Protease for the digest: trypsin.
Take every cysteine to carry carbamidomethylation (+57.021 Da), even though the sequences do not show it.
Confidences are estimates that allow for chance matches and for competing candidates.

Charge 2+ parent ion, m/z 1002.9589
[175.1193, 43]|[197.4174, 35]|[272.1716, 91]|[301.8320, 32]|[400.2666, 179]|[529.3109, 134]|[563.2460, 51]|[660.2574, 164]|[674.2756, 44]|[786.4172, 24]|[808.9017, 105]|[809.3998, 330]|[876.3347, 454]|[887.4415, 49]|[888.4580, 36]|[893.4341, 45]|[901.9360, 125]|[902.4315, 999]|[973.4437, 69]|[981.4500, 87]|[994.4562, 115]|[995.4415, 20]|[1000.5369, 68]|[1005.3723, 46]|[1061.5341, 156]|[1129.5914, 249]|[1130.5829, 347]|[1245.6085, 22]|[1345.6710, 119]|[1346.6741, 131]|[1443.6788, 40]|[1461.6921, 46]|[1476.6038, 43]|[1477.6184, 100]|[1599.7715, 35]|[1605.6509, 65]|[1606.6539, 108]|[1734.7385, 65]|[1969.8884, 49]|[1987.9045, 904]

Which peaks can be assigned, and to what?
175.12 = y1, 272.17 = y2, 400.27 = y3, 529.31 = y4, 786.42 = y6, 887.44 = y7, 1000.54 = y8, 1129.59 = y9, 1345.67 = y11, 808.90 = y13²⁺, 901.94 = y15²⁺, 660.26 = b6, 876.33 = b8, 1005.37 = b9, 674.28 = b12²⁺, 1476.60 = b13, 1605.65 = b14, 1443.68 = y12-NH3, 1599.77 = y13-NH3, 994.46 = p-NH3²⁺, 1346.67 = y11 13C, 1606.65 = b14 13C

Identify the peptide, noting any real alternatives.
1) SDADRDTDEITQEEKPR (prob. 0.99)